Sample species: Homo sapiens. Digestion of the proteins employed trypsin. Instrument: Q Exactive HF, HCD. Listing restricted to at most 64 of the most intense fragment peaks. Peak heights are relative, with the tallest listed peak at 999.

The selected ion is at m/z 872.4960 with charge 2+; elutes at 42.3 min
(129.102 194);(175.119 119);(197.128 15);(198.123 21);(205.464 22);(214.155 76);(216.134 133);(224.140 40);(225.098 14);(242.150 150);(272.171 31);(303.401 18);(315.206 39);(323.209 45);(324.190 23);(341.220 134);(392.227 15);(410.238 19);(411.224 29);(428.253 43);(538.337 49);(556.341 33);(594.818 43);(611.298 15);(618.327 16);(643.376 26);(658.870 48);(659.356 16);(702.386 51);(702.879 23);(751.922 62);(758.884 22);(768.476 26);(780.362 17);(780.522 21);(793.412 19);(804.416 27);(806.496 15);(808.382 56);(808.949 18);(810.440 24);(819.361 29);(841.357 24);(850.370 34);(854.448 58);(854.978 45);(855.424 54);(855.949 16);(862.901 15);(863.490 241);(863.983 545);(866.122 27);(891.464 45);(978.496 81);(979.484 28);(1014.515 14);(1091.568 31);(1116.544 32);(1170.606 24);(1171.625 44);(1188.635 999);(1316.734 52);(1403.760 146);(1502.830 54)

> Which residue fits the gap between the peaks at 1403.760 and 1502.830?
Observed difference: 99.070. Matching residue: valine (V). Residue mass: 99.068.

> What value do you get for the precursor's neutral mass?
The expression (m/z − 1.00728) × 2 evaluates to 1742.977 Da.

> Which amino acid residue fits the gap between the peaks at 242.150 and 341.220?
The gap amounts to 99.070; the matching residue is valine (V) at residue mass 99.068.

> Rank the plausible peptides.
QLVSKPLSSSVSNNKR
Match confidence: 0.99

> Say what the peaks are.
175.119 -> y1, 198.123 -> internal-SK-H2O, 214.155 -> a2, 216.134 -> internal-SK, 224.140 -> b2-H2O, 242.150 -> b2, 315.206 -> internal-VSK, 323.209 -> b3-H2O, 324.190 -> b3-NH3, 341.220 -> b3, 410.238 -> b4-H2O, 411.224 -> b4-NH3, 428.253 -> b4, 538.337 -> b5-H2O, 556.341 -> b5, 594.818 -> y11++, 618.327 -> y5, 658.870 -> y12++, 702.386 -> y13++, 751.922 -> y14++, 863.490 -> prec-H2O++, 863.983 -> prec-NH3++, 891.464 -> y8, 978.496 -> y9, 1091.568 -> y10, 1171.625 -> y11-NH3, 1188.635 -> y11, 1316.734 -> y12, 1403.760 -> y13, 1502.830 -> y14